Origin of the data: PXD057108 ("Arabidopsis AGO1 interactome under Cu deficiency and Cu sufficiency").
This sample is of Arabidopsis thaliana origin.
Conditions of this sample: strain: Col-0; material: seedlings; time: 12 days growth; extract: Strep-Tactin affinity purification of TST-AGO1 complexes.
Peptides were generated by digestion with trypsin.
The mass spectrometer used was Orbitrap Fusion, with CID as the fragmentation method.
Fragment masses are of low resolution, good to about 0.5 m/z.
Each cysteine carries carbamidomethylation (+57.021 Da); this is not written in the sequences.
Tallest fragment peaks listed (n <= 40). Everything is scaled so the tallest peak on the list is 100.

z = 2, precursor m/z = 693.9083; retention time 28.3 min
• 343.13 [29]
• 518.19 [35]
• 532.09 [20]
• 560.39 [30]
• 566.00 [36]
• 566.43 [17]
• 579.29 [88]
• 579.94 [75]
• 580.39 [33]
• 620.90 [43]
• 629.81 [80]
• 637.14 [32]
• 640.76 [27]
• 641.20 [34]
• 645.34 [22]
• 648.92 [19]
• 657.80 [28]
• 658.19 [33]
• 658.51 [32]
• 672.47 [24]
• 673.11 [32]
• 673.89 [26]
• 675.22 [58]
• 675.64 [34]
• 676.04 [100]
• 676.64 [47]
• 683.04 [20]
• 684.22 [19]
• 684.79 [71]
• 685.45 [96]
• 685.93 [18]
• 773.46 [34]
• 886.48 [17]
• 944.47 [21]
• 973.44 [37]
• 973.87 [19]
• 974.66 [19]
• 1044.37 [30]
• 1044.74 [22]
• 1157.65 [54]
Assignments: 645.34 (y5) | 773.46 (y6 +Q) | 886.48 (y7 +L) | 973.44 (y8 +S) | 1044.37 (y9 +A) | 1157.65 (y10 +I) | 579.29 (y10++) | 343.13 (b3 +TKI) | 620.90 (b11++) | 684.79 (p-H2O++)
Putative peptide: TKIASLQNEVRK
Confidence in the match: 0.99
Alternatives: none found
Elemental formula: C59H107N19O19
Precursor mass error: +2.2 ppm
Share of listed intensity explained: 28%
Bond coverage: 7 of 11
Neutral mass: 1385.802 Da
Residues the ladder does not order: T1-K2, N8-R11